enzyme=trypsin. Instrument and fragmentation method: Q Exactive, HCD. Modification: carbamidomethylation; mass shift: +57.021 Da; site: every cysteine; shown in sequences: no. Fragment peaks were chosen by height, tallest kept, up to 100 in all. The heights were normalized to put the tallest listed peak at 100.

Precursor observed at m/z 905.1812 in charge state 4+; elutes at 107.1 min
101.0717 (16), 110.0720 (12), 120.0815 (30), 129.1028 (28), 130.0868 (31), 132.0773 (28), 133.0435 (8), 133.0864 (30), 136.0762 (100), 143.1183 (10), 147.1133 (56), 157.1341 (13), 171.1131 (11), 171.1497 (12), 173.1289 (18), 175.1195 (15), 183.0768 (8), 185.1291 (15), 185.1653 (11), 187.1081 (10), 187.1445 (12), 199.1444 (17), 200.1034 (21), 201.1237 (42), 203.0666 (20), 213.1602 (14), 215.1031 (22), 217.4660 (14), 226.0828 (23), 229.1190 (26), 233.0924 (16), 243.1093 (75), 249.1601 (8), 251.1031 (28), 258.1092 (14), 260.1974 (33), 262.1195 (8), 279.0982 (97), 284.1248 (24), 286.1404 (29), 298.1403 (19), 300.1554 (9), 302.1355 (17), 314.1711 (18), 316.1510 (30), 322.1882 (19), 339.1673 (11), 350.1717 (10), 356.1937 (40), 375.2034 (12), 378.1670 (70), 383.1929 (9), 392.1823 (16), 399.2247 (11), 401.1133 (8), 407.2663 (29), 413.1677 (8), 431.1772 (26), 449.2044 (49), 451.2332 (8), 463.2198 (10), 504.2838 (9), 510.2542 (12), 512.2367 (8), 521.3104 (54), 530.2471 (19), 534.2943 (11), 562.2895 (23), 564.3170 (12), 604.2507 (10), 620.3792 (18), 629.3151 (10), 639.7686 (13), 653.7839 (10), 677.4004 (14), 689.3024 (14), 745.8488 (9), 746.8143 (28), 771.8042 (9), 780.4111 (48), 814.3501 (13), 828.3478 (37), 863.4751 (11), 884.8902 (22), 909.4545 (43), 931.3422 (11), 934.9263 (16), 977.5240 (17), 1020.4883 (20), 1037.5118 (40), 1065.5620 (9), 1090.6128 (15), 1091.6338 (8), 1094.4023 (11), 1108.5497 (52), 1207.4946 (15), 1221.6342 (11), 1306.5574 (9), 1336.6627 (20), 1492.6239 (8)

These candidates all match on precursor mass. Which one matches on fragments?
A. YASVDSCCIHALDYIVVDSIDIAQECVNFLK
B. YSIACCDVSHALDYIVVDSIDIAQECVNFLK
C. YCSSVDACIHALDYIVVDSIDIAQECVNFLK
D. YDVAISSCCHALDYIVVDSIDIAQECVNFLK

It's D: YDVAISSCCHALDYIVVDSIDIAQECVNFLK.

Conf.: 0.98
Fragment matches: 136.0762 immonium Y | 279.0982 b2 | 378.1670 b3 | 147.1133 y1 | 521.3104 y4 | 1108.5497 y9 | 449.2044 b4 | 780.4111 y6 | 909.4545 y7 | 201.1237 int. IS | 1037.5118 y8 | 828.3478 b14(2+) | 260.1974 y2 | 130.0868 y1-NH3 | 120.0815 immonium F | 316.1510 int. DSI | 407.2663 y3 | 286.1404 int. DVA | 129.1028 y1-H2O | 746.8143 b13(2+) | 251.1031 a2 | 229.1190 int. LD | 431.1772 int. DSID | 284.1248 int. VDS-H2O | 562.2895 b5 | 215.1031 int. DV | 884.8902 b15(2+) | 200.1034 int. AQ | 1336.6627 y11 | 1020.4883 y8-NH3 | 203.0666 int. DS | 298.1403 int. DSI-H2O | 322.1882 int. HAL | 620.3792 y5 | 314.1711 int. VVD | 173.1289 int. IS-CO | 199.1444 int. VV | 302.1355 int. VDS | 101.0717 immonium Q | 392.1823 int. LDY | 185.1291 int. AI | 689.3024 b12(2+) | 213.1602 int. IV | 258.1092 int. QE | 157.1341 int. AI-CO | 171.1497 int. VV-CO | 110.0720 immonium H | 510.2542 y8-H2O(2+) | 375.2034 int. NFL | 185.1653 int. IV-CO | 171.1131 int. VA | 399.2247 int. DVAI | 534.2943 a5 | 1221.6342 y10 | 187.1081 int. DV-CO | 143.1183 int. VA-CO | 350.1717 a3 | 463.2198 int. ALDY | 300.1554 int. ALD | 504.2838 y4-NH3 | 133.0435 immonium C(cam) | 1492.6239 b13 | 262.1195 int. NF